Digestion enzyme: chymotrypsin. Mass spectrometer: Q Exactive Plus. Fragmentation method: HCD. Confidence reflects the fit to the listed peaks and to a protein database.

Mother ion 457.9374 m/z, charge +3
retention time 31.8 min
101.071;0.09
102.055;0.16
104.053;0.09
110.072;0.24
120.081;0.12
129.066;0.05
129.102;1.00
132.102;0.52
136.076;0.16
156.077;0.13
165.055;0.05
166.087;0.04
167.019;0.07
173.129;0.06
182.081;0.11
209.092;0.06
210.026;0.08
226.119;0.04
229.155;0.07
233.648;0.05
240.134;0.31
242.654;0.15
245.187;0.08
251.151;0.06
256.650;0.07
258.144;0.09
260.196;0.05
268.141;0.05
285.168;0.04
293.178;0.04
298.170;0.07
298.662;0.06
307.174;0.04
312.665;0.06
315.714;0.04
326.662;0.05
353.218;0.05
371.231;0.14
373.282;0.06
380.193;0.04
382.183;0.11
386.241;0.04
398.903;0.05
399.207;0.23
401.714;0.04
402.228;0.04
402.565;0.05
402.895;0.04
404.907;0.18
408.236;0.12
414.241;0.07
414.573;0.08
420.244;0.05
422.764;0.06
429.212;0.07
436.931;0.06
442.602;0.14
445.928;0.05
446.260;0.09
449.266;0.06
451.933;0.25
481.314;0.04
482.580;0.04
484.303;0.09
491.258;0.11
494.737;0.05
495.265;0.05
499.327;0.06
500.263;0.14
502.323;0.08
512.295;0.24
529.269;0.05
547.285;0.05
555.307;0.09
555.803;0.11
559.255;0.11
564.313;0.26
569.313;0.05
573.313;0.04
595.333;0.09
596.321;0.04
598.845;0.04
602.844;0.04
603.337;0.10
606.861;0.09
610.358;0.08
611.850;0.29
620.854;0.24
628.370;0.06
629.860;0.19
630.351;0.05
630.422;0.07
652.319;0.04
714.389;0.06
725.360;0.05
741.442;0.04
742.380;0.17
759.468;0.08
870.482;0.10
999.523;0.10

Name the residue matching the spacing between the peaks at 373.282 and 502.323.
The match is glutamate (E): gap 129.041, residue mass 129.043.

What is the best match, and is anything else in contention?
QRNLTEKEKLL, firm, 99%

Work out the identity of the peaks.
101.071 -> a1, 102.055 -> imm. E, 132.102 -> y1, 240.134 -> int(EK-H2O), 245.187 -> y2, 256.650 -> b4^2, 258.144 -> int(EK), 268.141 -> b2-NH3, 285.168 -> b2, 298.170 -> b5-H2O^2, 298.662 -> b5-NH3^2, 307.174 -> b5^2, 315.714 -> y5^2, 371.231 -> y6-H2O^2, 373.282 -> y3, 382.183 -> b3-NH3, 386.241 -> int(KEK), 399.207 -> b3, 451.933 -> p-H2O^3, 484.303 -> a4, 491.258 -> b8-H2O^2, 495.265 -> b4-NH3, 499.327 -> int(KEKL), 500.263 -> b8^2, 502.323 -> y4, 512.295 -> b4, 555.307 -> b9-H2O^2, 555.803 -> b9-NH3^2, 564.313 -> b9^2, 595.333 -> b5-H2O, 596.321 -> b5-NH3, 611.850 -> b10-H2O^2, 620.854 -> b10^2, 630.422 -> y5, 714.389 -> a6, 725.360 -> b6-NH3, 741.442 -> y6-H2O, 742.380 -> b6, 759.468 -> y6, 870.482 -> b7, 999.523 -> b8

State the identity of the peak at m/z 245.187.
The peak at m/z 245.187 is the ion y2, which here means the last 2 residues (LL), charge 1+.